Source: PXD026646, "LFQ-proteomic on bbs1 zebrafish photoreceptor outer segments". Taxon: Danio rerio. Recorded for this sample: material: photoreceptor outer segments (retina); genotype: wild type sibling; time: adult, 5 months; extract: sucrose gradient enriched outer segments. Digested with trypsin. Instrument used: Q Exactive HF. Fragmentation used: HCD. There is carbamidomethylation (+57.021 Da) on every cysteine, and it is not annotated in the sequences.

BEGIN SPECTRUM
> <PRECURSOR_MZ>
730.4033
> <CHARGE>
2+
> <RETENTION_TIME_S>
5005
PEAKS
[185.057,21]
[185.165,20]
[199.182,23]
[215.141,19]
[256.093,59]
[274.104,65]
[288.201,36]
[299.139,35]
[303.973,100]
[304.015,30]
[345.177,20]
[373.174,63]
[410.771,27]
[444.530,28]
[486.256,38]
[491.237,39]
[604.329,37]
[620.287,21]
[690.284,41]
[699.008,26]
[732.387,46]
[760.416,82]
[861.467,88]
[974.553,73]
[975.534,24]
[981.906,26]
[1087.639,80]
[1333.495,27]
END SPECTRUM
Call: DSAVLLTGVLDQTK
P(correct): 0.99
Other contenders: none
Modifications: none; Formula: C63H110N16O23; Monoisotopic mass: 1458.7930 Da; Precursor mass error: -0.6 ppm; Taxon: Danio rerio; Neutral mass: 1458.792 Da; Residues whose order the peaks leave open: D1-A3, G8-V9, L10-K14
Marked peaks:
y5+: 604.329
y7+: 760.416
y8+: 861.467
y9+: 974.553
y10+: 1087.639
b3+: 274.104
b4+: 373.174
b5+: 486.256
b2-H2O+: 185.057
b3-H2O+: 256.093
a4+: 345.177
internal-LT: 215.141